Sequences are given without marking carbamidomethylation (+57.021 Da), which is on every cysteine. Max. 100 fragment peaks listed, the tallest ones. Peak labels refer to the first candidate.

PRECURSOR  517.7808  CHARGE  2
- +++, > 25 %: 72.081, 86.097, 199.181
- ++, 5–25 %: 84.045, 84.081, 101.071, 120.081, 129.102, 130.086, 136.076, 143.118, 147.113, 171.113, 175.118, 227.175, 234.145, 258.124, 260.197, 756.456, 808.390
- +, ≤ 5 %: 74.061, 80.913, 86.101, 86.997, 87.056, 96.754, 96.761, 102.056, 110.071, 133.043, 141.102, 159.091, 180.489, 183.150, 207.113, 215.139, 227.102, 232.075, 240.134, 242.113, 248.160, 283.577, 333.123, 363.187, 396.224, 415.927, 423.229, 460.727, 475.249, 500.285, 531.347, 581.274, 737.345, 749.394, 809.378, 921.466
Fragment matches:
ion	m/z
T immonium	74.061
E-H2O immonium	84.045
K-NH3 immonium	84.081
L/I immonium	86.097
E immonium	102.056
y1-H2O	129.102
y1-NH3	130.086
C(cam) immonium	133.043
y1	147.113
a2	199.181
int. TL	215.139
b2	227.175
int. AC	232.075
y2	234.145
int. ACT	333.123
y3	363.187
y6	737.345
y7	808.390
y8	921.466
Peptide candidates:
1. LLACTLESK, 99%
Mods: only the fixed ones; Chemical formula: C44H79N11O15S; Error: -0.7 ppm; Intensity explained: 58%; Protein match: Dynein axonemal assembly factor 10 (TRIADDRAFT_30155, B3S6K8); Residues: 224-232; Measured neutral mass: 1033.547 Da

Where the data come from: The sample was obtained from Trichoplax sp. H2. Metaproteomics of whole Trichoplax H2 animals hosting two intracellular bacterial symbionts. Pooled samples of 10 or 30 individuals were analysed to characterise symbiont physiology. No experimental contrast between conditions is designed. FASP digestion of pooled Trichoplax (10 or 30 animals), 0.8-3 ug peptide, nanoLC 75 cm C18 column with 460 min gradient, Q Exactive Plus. The sample: material: whole animals. Protein digestion was performed with trypsin. Note that fragmentation was by HCD.